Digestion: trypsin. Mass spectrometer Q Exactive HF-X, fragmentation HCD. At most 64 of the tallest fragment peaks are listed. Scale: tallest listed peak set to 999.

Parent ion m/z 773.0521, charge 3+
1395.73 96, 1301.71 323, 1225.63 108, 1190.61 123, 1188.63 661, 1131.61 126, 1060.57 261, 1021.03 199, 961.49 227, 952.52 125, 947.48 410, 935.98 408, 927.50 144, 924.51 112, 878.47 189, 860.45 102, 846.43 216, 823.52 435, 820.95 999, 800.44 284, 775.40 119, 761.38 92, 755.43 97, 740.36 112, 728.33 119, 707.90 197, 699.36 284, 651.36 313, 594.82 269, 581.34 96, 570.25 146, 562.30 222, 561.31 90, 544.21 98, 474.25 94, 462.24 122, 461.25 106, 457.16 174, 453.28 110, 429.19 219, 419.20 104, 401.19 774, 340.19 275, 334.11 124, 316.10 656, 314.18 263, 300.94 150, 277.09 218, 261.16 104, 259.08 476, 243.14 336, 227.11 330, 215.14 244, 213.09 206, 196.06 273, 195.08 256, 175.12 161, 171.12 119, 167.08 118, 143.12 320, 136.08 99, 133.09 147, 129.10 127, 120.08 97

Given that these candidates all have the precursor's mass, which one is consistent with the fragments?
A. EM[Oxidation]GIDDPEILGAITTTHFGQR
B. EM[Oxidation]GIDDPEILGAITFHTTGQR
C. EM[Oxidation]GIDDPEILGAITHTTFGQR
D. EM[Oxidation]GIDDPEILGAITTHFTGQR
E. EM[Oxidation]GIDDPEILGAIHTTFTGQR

Option B.

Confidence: very strong, 99%
Labelled peaks: 120.08 [imm(F)]; 143.12 [internal GI-CO]; 171.12 [internal GI]; 175.12 [y(1)]; 213.09 [b(2)-CH4SO]; 215.14 [internal IT]; 227.11 [internal PE]; 243.14 [internal EI]; 259.08 [b(2)-H2O]; 277.09 [b(2)]; 316.10 [b(3)-H2O]; 334.11 [b(3)]; 340.19 [internal PEI]; 429.19 [b(4)-H2O]; 453.28 [internal PEIL]; 457.16 [internal DDPE]; 461.25 [y(4)]; 474.25 [y(8)++]; 544.21 [b(5)-H2O]; 562.30 [y(5)]; 581.34 [internal PEILGA]; 594.82 [y(11)++]; 651.36 [y(12)++]; 699.36 [y(6)]; 707.90 [y(13)++]; 820.95 [y(15)++]; 846.43 [y(7)]; 878.47 [y(16)++]; 935.98 [y(17)++]; 947.48 [y(8)]; 1021.03 [y(19)++]; 1060.57 [y(9)]; 1131.61 [y(10)]; 1188.63 [y(11)]; 1301.71 [y(12)]